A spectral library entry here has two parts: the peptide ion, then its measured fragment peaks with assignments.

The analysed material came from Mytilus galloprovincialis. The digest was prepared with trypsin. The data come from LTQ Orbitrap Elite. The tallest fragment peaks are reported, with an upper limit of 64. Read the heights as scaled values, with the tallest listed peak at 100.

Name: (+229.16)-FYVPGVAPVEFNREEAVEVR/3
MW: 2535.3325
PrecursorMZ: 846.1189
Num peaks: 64
110.072 9
110.984 9
116.071 9
120.081 15 imm(F)
136.076 28 imm(Y)
155.081 30 int. PG
158.092 12 y1-NH3+
169.133 10
175.119 49 y1+
186.153 9
222.123 12
230.170 81 whole tag
251.248 100
254.150 33 int. VPG
255.261 78
257.255 66
259.274 40
261.268 74
274.188 63 y2+
325.187 16 int. PGVA
326.170 15 int. PVE
349.244 35 a1+
376.274 9
377.239 68 b1+
512.307 20 a2+
540.302 84 b2+
554.869 9
573.335 16 y5+
611.373 23 a3+
639.370 87 b3+
643.555 9
702.378 18 y6+
793.445 72 b5+
831.420 9 y7+
864.516 8 a6+
888.392 8
892.511 27 b6+
921.150 10
963.547 31 b7+
999.019 11 y18++
1030.413 13
1058.671 9
1084.538 12 y9-NH3+
1124.594 13
1145.863 9
1188.632 10
1231.605 24 y10-NH3+
1360.653 19 y11-NH3+
1384.938 10
1416.699 10
1459.722 11 y12-NH3+
1492.721 10
1508.148 10
1510.422 13
1513.760 16
1556.774 60 y13-NH3+
1596.792 25
1624.795 36
1625.776 26
1628.808 24
1741.862 13
1742.874 18
1854.944 11
1880.932 13
Est. probability: 99%

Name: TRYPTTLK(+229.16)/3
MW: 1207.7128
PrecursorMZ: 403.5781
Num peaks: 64
106.305 4
110.071 15
120.080 9
125.914 5
136.075 26 imm(Y)
141.102 7
141.475 4
143.117 8
158.091 6
171.112 4
175.118 7
187.144 7
228.401 4
229.005 4
230.170 44 whole tag
241.129 31 b2-NH3+
246.551 5
248.180 4
253.242 59
255.248 5
255.261 66
257.255 58
258.156 21 b2+
259.260 6
259.274 49
261.268 80
266.779 5
281.683 3
303.557 4
317.174 9
343.727 4
352.783 4
366.020 4
376.275 100 y1+
386.447 4
393.222 13 a3+
415.286 4
420.991 6
421.219 47 b3+
421.245 4
447.312 6
473.326 9
489.359 46 y2+
525.053 4
566.490 6
573.686 4
575.289 5
590.404 11 y3+
597.119 5
601.306 9 b5-H2O+
619.315 8 b5+
631.339 7
632.514 4
699.167 5
710.260 6
720.363 11 b6+
723.448 5
746.364 12
960.523 8
978.154 7
987.857 5
1041.390 7
1072.286 6
1135.303 7
Est. probability: 98%

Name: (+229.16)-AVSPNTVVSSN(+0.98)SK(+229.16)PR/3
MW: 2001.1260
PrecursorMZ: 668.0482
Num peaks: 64
110.071 11
156.195 6
175.118 7 y1+
219.548 7
230.170 47 whole tag
251.247 100
255.261 72
257.255 79
259.262 6
259.275 48
261.269 93
272.171 5 y2+
273.212 7 a1+
301.207 13 b1+
376.274 14
383.298 6
400.275 14 b2+
418.232 7
429.091 9
447.246 5
463.742 6
469.296 7 b3-H2O+
473.328 10
487.307 44 b3+
497.658 6
500.807 6
502.028 5
547.487 5
560.394 5
568.399 15
570.382 32
603.985 6
626.861 6
698.403 27 b5+
712.694 6
716.462 37 y4+
749.569 7
771.456 11 a6+
778.524 7
781.439 12 b6-H2O+
799.453 29 b6+
831.486 10 y5+
898.518 17 b7+
988.526 9 y7-NH3+
1001.561 8
1005.558 47 y7+
1084.495 8
1104.622 30 y8+
1178.606 13
1203.677 10
1225.482 9
1275.581 10
1282.971 8
1321.735 8
1392.266 8
1396.497 8
1398.956 11
1495.966 8
1505.508 11
1515.833 12 y12+
1543.769 8
1639.280 9
1954.903 11
1969.123 9
Est. probability: 99%